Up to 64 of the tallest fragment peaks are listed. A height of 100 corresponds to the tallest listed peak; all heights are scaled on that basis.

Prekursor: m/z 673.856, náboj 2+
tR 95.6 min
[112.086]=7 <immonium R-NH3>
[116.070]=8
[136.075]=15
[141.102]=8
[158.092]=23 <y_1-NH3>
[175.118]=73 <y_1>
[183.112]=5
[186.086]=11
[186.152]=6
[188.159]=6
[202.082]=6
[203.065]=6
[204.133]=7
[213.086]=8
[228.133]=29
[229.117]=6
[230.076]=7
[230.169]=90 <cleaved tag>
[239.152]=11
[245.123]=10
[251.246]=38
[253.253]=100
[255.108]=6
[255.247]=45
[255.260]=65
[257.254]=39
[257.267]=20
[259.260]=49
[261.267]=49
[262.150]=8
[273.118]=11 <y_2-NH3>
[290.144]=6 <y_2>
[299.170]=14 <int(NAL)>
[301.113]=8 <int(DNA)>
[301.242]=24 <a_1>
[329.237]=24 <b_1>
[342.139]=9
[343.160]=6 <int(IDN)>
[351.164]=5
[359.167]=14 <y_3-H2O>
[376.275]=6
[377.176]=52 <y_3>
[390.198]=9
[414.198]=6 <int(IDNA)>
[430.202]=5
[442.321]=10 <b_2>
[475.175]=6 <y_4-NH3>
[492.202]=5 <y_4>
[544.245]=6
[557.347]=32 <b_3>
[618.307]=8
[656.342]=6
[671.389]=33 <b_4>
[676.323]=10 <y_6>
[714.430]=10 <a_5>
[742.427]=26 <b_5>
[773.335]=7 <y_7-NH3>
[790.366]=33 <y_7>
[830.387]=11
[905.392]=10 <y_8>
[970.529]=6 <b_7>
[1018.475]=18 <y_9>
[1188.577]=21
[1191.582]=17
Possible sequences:
  [TMT6plex]-VIDNALDSDR | high, 99%
Modifications: a TMT 6/10/11-plex tag on the N-terminus; Calculated mass: 1345.7040 Da; Explained intensity: 46%; Bond coverage: 9 of 9; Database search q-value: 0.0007; Order not shown by the fragments: none

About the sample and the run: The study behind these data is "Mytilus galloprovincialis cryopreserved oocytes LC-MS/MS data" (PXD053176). Derived from Mytilus galloprovincialis. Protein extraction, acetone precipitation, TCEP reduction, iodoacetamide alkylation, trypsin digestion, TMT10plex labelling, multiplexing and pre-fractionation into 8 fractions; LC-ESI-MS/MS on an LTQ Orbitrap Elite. Conditions of this sample: material: oocytes; multiplexed conditions: seawater control, DMSO 1.5 M, ethylene glycol 1.5 M, each cryoprotectant with flash freezing or monitored slow freezing; fraction: 1. Proteolytic enzyme: trypsin. Source instrument: LTQ Orbitrap Elite.